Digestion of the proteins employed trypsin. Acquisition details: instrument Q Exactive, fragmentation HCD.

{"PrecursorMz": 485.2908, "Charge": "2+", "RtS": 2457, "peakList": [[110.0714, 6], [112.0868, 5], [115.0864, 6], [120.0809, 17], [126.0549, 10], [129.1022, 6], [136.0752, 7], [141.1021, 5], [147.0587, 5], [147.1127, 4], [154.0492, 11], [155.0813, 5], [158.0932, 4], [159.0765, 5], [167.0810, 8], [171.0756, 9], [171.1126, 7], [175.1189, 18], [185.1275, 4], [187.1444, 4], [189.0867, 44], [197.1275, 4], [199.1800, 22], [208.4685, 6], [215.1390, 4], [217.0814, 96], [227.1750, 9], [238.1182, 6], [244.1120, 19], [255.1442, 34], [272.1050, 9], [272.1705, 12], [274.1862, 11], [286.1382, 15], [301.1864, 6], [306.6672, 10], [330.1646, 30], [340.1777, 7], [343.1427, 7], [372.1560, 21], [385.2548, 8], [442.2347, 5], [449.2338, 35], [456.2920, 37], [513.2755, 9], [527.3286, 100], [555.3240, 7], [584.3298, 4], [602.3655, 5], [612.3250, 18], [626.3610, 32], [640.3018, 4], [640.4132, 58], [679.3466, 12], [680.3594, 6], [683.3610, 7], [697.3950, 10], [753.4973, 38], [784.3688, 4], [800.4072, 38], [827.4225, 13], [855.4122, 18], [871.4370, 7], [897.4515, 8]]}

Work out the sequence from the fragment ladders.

The precursor m/z of 485.2908 at charge 2+ translates to a neutral mass of 968.567 Da.

y ions, from the C-terminus, starting at water plus a proton (19.018):
y1 175.1189: +156.1011 = R
y2 272.1705: +97.0516 = P
y3 385.2548: +113.0843 = L/I
y4 456.2920: +71.0372 = A
y5 527.3286: +71.0366 = A
y6 640.4132: +113.0846 = L/I
y7 753.4973: +113.0841 = L/I
Difference between MH+ and the last y ion: 216.08 = maybe D + T, or E + S; order not shown

Here is the b series, read from the N-terminus and starting from a proton (1.007):
b2 217.0814: +216.0741 = maybe D + T, or E + S; order not shown
b3 330.1646: +113.0832 = L/I

So far the sequence reads [216.0741 Da]LLAALPR, with masses in place of the unread parts. Each L may be isoleucine.

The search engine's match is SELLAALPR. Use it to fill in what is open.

216.0741 = SE (calculated 216.075)
The whole peptide comes to 968.565 Da, against 968.567 measured.

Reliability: 99%
Fragment matches:
527.3286  y5
217.0814  b2
640.4132  y6
189.0867  a2
753.4973  y7
456.2920  y4
255.1442  y2-NH3
330.1646  b3
199.1800  int. LL-CO
175.1189  y1
272.1705  y2
227.1750  int. LL
385.2548  y3
112.0868  immonium R-NH3
185.1275  int. LA
158.0932  y1-NH3